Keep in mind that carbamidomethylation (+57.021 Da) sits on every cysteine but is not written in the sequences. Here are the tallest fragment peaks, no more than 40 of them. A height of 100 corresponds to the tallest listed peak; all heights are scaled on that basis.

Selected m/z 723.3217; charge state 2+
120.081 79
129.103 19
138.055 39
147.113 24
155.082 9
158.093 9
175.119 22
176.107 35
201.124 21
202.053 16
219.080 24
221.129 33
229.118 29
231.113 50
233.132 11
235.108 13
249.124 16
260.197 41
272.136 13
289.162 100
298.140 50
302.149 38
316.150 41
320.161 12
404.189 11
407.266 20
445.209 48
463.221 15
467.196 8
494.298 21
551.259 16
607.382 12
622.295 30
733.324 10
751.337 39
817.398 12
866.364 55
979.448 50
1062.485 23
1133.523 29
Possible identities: {"FTAM(ox)LDEAFDNR": "99%"}
Calculated monoisotopic mass: 1444.6293 Da
Matched intensity: 63%
Bond coverage: 10 of 11
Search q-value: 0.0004
From protein: Glycine N-methyltransferase (LOC118263254, A0A2H1X293)
Species: Spodoptera frugiperda
Order not shown by the fragments: F1-T2
Peaks accounted for:
immonium F: 120.081
y1-NH3: 158.093
y1: 175.119
int. LD-CO: 201.124
int. AM(ox): 219.080
a2: 221.129
int. LD: 229.118
b2-H2O: 231.113
b2: 249.124
y2-NH3: 272.136
y2: 289.162
b3-H2O: 302.149
b3: 320.161
y3: 404.189
b4: 467.196
y4: 551.259
y5: 622.295
y6-H2O: 733.324
y6: 751.337
y7: 866.364
y8: 979.448
y9-CH4SO: 1062.485
y10-CH4SO: 1133.523

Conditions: Organisms in this study: Spodoptera frugiperda and Trichoplusia ni. Protease for the digest: trypsin. Note that fragments of known charge are reported as if singly charged.